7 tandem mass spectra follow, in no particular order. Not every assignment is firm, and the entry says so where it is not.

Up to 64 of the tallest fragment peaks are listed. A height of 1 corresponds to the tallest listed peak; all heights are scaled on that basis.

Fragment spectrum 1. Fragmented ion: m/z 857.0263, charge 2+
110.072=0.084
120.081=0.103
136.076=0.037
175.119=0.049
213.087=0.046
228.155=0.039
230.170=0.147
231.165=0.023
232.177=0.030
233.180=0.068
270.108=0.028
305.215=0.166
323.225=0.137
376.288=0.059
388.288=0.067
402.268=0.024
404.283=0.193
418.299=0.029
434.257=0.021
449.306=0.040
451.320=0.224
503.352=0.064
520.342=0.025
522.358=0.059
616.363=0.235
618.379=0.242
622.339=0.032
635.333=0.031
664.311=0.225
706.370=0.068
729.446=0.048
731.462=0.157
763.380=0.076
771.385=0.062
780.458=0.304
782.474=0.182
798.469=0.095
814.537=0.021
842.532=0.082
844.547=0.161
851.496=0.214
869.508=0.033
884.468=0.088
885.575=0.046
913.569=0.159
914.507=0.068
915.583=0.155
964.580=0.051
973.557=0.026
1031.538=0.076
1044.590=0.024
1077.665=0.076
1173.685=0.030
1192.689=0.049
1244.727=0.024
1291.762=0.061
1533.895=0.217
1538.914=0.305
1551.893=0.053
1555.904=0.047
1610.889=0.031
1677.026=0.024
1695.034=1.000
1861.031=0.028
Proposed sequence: (tmtpro)-VVDLLAP(ox)YAK(tmtpro) (confidence 75%) or other (confidence 25%)
Peak identities:
ion	m/z
immonium Y	136.076
cleaved tag	305.215
a1	376.288
b1	404.283
y1	451.320
b2	503.352
y2	522.358
b3	618.379
b4	731.462
y4-18	780.458
y4	798.469
b5	844.547
y5	869.508
b6	915.583
b8-18	1173.685
y8-18	1192.689
b9-18	1244.727
y9-18	1291.762

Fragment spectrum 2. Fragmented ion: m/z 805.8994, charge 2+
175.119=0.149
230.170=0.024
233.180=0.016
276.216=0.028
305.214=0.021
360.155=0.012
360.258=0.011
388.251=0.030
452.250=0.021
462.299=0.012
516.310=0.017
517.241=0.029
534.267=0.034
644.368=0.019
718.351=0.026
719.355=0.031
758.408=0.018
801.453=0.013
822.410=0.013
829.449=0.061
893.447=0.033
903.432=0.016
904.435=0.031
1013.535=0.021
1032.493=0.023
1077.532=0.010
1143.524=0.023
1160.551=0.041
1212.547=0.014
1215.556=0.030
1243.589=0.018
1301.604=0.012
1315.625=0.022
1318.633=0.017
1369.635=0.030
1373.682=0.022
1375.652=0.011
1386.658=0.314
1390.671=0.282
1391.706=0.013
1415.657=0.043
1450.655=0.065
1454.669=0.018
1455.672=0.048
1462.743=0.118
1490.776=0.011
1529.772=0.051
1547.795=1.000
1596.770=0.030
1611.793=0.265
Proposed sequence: (tmtpro)-M(ox)QQGGAPSPFDR (confidence 85%) or other (confidence 15%)
Explained intensity: 15%; Backbone bonds with an ion: 6 of 11; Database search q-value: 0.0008; Termini: one end was not made by the enzyme
Peak identities:
ion	m/z
y1	175.119
cleaved tag	305.214
b1	452.250
b2-64	516.310
y4-17	517.241
y4	534.267
b3-64	644.368
y6	718.351
b5-64	758.408
b5	822.410
b6-64	829.449
b6	893.447
y9	903.432
b8-64	1013.535
b8	1077.532

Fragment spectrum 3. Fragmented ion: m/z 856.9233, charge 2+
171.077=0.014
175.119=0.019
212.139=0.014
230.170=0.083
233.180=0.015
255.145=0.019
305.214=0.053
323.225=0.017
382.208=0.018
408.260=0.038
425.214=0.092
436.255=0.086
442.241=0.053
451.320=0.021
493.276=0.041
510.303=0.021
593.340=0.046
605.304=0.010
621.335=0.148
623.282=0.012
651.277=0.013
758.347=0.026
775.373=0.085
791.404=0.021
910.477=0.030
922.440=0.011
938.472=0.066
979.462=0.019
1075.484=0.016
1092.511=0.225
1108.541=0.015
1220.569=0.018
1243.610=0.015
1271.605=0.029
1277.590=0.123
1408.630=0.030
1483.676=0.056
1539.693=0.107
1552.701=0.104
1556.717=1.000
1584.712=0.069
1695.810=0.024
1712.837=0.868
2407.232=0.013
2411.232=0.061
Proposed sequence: (tmtpro)-MGQP(ox)GFP(ox)GYP(ox)GPR (confidence 75%) or other (confidence 25%)
Peak identities:
ion	m/z
y1	175.119
y2-17	255.145
cleaved tag	305.214
a1	408.260
y4-17	425.214
b1	436.255
y4	442.241
b2	493.276
a3	593.340
y5	605.304
b3	621.335
internal-P(ox)GFP(ox)GY	651.277
y7-17	758.347
y7	775.373
b5	791.404
a6	910.477
y8	922.440
b6	938.472
y9	979.462
y10-17	1075.484
y10	1092.511
b8	1108.541
y11	1220.569
a9	1243.610
b9	1271.605
y12	1277.590
p	1712.837

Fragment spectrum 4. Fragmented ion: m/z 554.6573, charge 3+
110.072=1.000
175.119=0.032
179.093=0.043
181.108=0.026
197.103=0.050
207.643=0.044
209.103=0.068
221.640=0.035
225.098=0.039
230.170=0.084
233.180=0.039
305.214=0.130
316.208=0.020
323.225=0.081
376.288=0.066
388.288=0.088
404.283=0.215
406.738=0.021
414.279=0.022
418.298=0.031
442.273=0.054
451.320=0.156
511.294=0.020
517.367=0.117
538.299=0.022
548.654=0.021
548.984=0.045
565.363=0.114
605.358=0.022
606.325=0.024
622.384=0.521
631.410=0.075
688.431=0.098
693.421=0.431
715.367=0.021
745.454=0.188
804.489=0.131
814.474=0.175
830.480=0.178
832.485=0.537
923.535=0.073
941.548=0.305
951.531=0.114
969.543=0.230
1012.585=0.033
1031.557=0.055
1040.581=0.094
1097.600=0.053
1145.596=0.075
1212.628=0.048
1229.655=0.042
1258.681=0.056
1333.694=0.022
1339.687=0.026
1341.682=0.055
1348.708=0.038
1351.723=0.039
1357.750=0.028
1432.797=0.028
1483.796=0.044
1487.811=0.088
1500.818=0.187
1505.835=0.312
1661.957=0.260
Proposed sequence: (tmtpro)-VINGGSHAGNK(tmtpro) (confidence 99%)
Explained intensity: 77%; Backbone bonds with an ion: 10 of 10; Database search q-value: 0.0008; Termini: one end was not made by the enzyme
Peak identities:
ion	m/z
immonium H	110.072
internal-HA-28	181.108
internal-SH-28	197.103
internal-HA	209.103
internal-SH	225.098
cleaved tag	305.214
a1	376.288
b1	404.283
y1	451.320
b2	517.367
p-18^3	548.654
p-17^3	548.984
y2	565.363
y3-17	605.358
b10^2	606.325
y3	622.384
b3	631.410
b4	688.431
y4	693.421
b5	745.454
a6	804.489
b6-18	814.474
y5	830.480
b6	832.485
a7	941.548
b7-18	951.531
b7	969.543
a8	1012.585
y8	1031.557
b8	1040.581
b9	1097.600
y9	1145.596
y10	1258.681
p	1661.957

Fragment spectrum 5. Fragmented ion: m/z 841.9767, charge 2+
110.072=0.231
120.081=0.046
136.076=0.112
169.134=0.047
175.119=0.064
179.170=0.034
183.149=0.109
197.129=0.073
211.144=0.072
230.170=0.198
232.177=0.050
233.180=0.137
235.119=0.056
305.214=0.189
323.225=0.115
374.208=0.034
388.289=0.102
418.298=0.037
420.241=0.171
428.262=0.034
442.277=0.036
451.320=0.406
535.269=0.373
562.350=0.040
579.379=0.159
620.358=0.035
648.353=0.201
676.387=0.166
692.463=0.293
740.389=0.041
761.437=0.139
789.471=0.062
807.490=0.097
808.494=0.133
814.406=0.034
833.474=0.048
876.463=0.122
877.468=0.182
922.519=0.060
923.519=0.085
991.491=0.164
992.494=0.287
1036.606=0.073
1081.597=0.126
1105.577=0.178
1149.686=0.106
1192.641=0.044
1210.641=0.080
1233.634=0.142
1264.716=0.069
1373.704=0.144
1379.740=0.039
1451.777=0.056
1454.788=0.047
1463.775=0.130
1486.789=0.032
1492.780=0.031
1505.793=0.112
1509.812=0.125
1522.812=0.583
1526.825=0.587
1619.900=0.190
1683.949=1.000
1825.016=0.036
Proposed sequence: (tmtpro)-DN(deam)LLDDLQK(tmtpro) (confidence 99%)
Explained intensity: 27%; Backbone bonds with an ion: 8 of 8; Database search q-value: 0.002
Peak identities:
ion	m/z
cleaved tag	305.214
b1	420.241
y1	451.320
b2	535.269
y2-17	562.350
y2	579.379
a3	620.358
b3	648.353
y3	692.463
b4	761.437
y4	807.490
b5	876.463
y5	922.519
b6	991.491

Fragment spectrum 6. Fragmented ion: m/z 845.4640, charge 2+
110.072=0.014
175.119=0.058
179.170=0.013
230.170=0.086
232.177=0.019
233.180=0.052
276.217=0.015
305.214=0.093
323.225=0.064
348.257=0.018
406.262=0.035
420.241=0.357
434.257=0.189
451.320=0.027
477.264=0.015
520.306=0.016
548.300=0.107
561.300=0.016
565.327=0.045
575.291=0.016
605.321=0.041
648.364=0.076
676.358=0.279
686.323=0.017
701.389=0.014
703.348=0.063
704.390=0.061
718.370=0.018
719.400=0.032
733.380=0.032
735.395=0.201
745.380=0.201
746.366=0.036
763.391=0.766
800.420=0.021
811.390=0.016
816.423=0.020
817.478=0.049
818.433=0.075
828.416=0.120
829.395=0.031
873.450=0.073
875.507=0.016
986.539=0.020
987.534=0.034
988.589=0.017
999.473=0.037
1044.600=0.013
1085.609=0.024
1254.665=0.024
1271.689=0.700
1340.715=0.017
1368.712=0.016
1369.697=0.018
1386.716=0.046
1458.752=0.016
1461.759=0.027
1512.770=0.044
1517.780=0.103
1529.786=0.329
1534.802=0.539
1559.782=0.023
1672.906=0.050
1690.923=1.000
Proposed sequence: (tmtpro)-N(deam)GQVIGIGAGQQSR (confidence 90%)
Explained intensity: 14%; Backbone bonds with an ion: 9 of 13
Peak identities:
ion	m/z
y1	175.119
cleaved tag	305.214
b1	420.241
b2	477.264
y5	575.291
b3	605.321
y7-17	686.323
y7	703.348
b4	704.390
b5	817.478
y9	873.450
y10	986.539
b8	1044.600
y11	1085.609

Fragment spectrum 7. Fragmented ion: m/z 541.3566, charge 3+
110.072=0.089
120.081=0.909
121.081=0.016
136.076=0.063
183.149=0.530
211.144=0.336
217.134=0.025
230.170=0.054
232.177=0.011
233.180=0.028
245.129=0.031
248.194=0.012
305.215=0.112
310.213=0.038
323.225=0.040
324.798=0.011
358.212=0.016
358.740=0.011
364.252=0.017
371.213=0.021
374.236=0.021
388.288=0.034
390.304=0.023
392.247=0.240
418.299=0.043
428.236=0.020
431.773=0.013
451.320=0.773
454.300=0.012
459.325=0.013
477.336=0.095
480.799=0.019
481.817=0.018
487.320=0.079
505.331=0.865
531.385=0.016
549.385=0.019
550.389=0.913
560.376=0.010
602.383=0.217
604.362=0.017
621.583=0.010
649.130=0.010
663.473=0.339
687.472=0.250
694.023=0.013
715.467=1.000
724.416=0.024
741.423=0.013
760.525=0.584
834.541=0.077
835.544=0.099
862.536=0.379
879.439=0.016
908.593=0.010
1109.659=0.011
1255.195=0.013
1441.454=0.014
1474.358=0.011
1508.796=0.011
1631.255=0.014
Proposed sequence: (tmtpro)-SLPLFPLVK(tmtpro) (confidence 99%)
Explained intensity: 90%; Backbone bonds with an ion: 8 of 8; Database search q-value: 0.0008
Peak identities:
ion	m/z
immonium F	120.081
internal-LP-28	183.149
internal-LP	211.144
internal-FP-28	217.134
internal-FP	245.129
cleaved tag	305.215
internal-PLV	310.213
internal-PLF	358.212
a1	364.252
b1	392.247
y1	451.320
y5^2	454.300
a2	477.336
b2-18	487.320
b2	505.331
y2	550.389
b3	602.383
y3	663.473
a4	687.472
b4	715.467
y4	760.525
a5	834.541
b5	862.536

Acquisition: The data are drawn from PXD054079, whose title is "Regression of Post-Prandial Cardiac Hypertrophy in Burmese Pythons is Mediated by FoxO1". Species sampled: Python bivittatus. The study asks how post-prandial cardiac hypertrophy in Burmese pythons regresses during fasting after a meal. Python ventricular tissue from several feeding timepoints (2 pythons per timepoint, 2 preparations per ventricle) was profiled by TMT-based proteomics alongside transcriptomics, and FoxO1 function was tested in cultured cardiomyocytes treated with post-fed python plasma. Protease for the digest: trypsin. For these measurements the instrument was Q Exactive HF-X. Processing: isotope clusters collapsed and converted to charge 1; other peaks left as measured.